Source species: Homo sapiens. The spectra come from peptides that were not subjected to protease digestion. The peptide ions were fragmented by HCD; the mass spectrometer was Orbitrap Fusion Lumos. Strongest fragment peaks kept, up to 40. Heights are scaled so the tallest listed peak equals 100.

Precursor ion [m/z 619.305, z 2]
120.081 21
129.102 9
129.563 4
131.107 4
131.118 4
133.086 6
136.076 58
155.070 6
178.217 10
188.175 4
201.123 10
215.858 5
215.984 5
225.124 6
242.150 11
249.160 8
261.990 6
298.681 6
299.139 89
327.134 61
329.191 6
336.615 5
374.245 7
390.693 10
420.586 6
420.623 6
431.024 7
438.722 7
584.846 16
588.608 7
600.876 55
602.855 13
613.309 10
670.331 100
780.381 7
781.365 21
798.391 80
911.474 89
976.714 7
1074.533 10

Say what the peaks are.
Imm-F = 120.081; Imm-Y = 136.076; internal-LQ = 242.150; a2 = 299.139; b2 = 327.134; y7-18^2+ = 390.693; y5 = 613.309; y6 = 670.331; y7-18 = 780.381; y7-17 = 781.365; y7 = 798.391; y8 = 911.474; y9 = 1074.533

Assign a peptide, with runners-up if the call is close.
1) YYLQGGFSRF (99%)

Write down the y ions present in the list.
y5, y6, y7, y8 and y9.

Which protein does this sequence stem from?
Dual specificity protein phosphatase 9 (DUSP9, Q99956), residues 121 to 130.

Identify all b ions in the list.
b2.

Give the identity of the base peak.
At m/z 670.331 the ion is y6, which denotes the last 6 residues (GGFSRF), charge 1+.